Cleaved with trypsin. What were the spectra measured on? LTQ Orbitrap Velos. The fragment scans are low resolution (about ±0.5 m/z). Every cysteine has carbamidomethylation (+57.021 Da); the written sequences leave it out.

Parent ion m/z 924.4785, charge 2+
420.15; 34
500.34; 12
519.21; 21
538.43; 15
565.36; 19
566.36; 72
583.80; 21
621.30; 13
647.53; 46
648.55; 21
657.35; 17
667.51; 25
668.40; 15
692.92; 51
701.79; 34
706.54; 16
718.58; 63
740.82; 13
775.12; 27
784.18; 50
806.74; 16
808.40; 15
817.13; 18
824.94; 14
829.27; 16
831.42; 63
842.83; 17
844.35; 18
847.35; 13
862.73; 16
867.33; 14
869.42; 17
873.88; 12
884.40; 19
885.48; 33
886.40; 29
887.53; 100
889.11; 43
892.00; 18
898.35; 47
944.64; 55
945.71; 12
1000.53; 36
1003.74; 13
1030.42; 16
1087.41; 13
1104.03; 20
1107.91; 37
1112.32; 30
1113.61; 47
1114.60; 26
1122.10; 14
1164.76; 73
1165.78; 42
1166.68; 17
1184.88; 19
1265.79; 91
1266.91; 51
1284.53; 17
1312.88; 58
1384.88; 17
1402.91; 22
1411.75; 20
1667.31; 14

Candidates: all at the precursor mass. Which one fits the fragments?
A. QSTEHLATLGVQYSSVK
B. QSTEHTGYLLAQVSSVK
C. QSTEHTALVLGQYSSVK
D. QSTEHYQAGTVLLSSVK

Candidate B: QSTEHTGYLLAQVSSVK. Matching the b and y ions to the spectrum gives 7 for A, 14 for B, 7 for C and 7 for D.

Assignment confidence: confident
Identified fragments:
* 420.15 = y4
* 519.21 = y5
* 647.53 = y6
* 718.58 = y7
* 831.42 = y8
* 944.64 = y9
* 1107.91 = y10
* 1164.76 = y11
* 1265.79 = y12
* 1402.91 = y13
* 701.79 = y13++
* 817.13 = y15++
* 1384.88 = y13-H2O
* 565.36 = b5-H2O
* 667.51 = b6-NH3
* 1411.75 = b13-NH3
* 648.55 = y6 isotope
* 945.71 = y9 isotope
* 1165.78 = y11 isotope
* 1266.91 = y12 isotope